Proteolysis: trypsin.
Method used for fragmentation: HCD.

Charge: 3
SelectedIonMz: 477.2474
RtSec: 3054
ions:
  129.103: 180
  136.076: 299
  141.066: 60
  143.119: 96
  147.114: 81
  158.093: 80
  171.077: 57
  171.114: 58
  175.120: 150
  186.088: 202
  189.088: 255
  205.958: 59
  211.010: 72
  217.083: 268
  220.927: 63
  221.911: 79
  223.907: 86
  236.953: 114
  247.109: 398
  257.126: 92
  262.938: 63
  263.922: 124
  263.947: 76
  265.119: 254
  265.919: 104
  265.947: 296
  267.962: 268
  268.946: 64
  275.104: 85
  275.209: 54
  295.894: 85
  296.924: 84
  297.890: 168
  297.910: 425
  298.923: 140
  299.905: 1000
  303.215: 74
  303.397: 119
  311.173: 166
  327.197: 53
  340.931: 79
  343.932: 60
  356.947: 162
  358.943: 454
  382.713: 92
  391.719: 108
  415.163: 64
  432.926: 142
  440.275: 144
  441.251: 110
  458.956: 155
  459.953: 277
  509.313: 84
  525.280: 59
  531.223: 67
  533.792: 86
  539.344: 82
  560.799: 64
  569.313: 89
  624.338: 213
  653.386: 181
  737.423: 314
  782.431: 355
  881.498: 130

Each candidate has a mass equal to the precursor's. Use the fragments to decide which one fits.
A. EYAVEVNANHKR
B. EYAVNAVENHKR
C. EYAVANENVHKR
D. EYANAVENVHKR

The answer is EYANAVENVHKR, option D. b and y ions with a match: 5 for A, 7 for B, 10 for C and 12 for D.

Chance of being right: 99%
Ions assigned: y1 = 175.120 | y2 = 303.215 | y3 = 440.275 | y4 = 539.344 | y5 = 653.386 | y5^2 = 327.197 | y6 = 782.431 | y6^2 = 391.719 | y7 = 881.498 | y7^2 = 441.251 | y9^2 = 533.792 | y10^2 = 569.313 | y1-NH3 = 158.093 | y6-H2O^2 = 382.713 | y9-NH3^2 = 525.280 | y10-NH3^2 = 560.799 | b2-H2O = 275.104 | b5-H2O = 531.223 | a2 = 265.119 | int ANA = 257.126 | Imm-Y = 136.076